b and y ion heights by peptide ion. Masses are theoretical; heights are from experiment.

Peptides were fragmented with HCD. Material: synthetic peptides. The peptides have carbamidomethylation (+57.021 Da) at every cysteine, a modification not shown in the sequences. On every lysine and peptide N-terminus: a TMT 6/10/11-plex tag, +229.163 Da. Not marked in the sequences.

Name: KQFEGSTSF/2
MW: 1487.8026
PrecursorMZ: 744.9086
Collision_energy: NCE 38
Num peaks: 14
166.09 27 y1
253.12 37 y2
354.17 4 y3
496.30 96 b4 2+
524.81 66 b5 2+
568.33 100 b6 2+
587.43 27 b1
618.85 74 b7 2+
662.37 36 b8 2+
715.49 15 b2
862.56 12 b3
991.60 10 b4
1048.62 11 b5
1135.65 9 b6

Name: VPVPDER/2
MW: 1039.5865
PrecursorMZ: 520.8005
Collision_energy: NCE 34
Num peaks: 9
175.12 16 y1
304.16 100 y2
329.24 51 b1
426.29 2 b2
516.24 4 y4
525.36 16 b3
712.36 39 y6
737.44 42 b5
866.48 4 b6

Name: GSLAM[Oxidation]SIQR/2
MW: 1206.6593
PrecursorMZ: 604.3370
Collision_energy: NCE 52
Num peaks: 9
175.12 100 y1
287.19 25 b1
303.18 15 y2
374.22 74 b2
416.26 42 y3
487.31 82 b3
503.29 21 y4
558.34 94 b4
705.38 4 b5

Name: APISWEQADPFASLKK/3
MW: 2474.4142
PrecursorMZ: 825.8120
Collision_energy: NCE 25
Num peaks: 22
301.21 15 b1
376.28 3 y1
467.33 2 y4 2+
502.85 2 y5 2+
511.34 3 b3
598.38 2 b4
624.91 100 y7 2+
682.42 3 y8 2+
717.94 2 y9 2+
733.53 2 y2
781.97 3 y10 2+
784.46 3 b5
846.49 1 y11 2+
913.50 2 b6
933.65 2 y4
939.53 1 y12 2+
983.05 1 y13 2+
1050.58 2 b15 2+
1088.11 8 y15 2+
1112.59 1 b8
1227.62 14 b9
1248.81 2 y7

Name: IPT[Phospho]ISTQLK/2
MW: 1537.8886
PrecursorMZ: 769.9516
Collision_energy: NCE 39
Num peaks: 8
343.25 100 b1
376.28 35 y1
440.31 3 b2
489.36 23 y2
617.42 12 y3
718.47 10 y4
805.50 22 y5
918.58 10 y6

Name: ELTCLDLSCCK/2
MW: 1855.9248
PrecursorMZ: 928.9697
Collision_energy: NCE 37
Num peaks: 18
359.21 100 b1
376.28 48 y1
472.30 49 b2
536.31 22 y2
573.34 42 b3
696.34 29 y3
733.38 34 b4
783.37 45 y4
846.46 17 b5
896.45 51 y5
961.49 89 b6
1011.48 23 y6
1074.57 19 b7
1124.56 12 y7
1161.60 10 b8
1284.59 14 y8
1385.64 12 y9
1498.73 9 y10

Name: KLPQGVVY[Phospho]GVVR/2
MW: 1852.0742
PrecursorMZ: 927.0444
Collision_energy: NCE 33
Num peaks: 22
175.12 60 y1
274.19 15 y2
430.28 5 y4
541.36 6 b6 2+
587.43 100 b1
590.89 9 b7 2+
673.31 11 y5
700.51 100 b2
712.41 7 b8 2+
740.92 15 b9 2+
772.38 13 y6
790.45 21 b10 2+
839.99 17 b11 2+
871.44 5 y7
925.62 17 b4
928.47 23 y8
1081.71 13 b6
1153.58 89 y10
1266.66 25 y11
1423.81 4 b8
1579.90 6 b10
1678.97 18 b11

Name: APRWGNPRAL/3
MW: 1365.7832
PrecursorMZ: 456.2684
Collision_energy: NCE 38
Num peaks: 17
132.10 12 y1
203.14 6 y2
228.65 3 y4 2+
277.68 21 b3 2+
301.21 48 b1
359.24 1 y3
370.72 1 b4 2+
398.26 1 b2
399.23 13 b5 2+
407.22 2 y7 2+
456.26 100 b6 2+
504.78 9 b7 2+
533.80 10 y9 2+
570.34 9 y5
627.36 26 y6
813.44 12 y7
911.50 1 b6

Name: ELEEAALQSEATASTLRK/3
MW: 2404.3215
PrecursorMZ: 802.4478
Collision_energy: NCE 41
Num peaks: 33
359.21 36 b1
376.28 24 y1
472.30 20 b2
503.32 3 y7 2+
532.38 4 y2
538.83 8 y8 2+
601.34 32 b3
645.46 3 y3
646.87 6 y10 2+
710.90 7 y11 2+
730.38 58 b4
746.51 4 y4
767.44 9 y12 2+
801.42 77 b5
802.96 4 y13 2+
833.54 9 y5
838.48 3 y14 2+
872.46 100 b6
903.00 7 y15 2+
904.58 12 y6
967.52 4 y16 2+
985.54 30 b7
1005.63 15 y7
1015.53 5 b17 2+
1024.07 4 y17 2+
1076.66 22 y8
1113.60 6 b8
1205.71 11 y9
1292.74 32 y10
1329.67 3 b10
1420.80 17 y11
1604.92 7 y13
1675.95 4 y14

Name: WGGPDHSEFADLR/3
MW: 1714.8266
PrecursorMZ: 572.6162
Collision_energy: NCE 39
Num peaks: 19
175.12 18 y1
288.20 100 y2
403.23 2 y3
416.25 7 b1
440.22 18 b6 2+
473.27 6 b2
474.27 4 y4
483.74 10 b7 2+
487.74 2 y8 2+
530.29 23 b3
548.26 7 b8 2+
621.34 11 y5
621.79 2 b9 2+
714.82 2 b11 2+
742.37 60 b5
750.38 12 y6
837.41 24 y7
879.43 3 b6
974.47 2 y8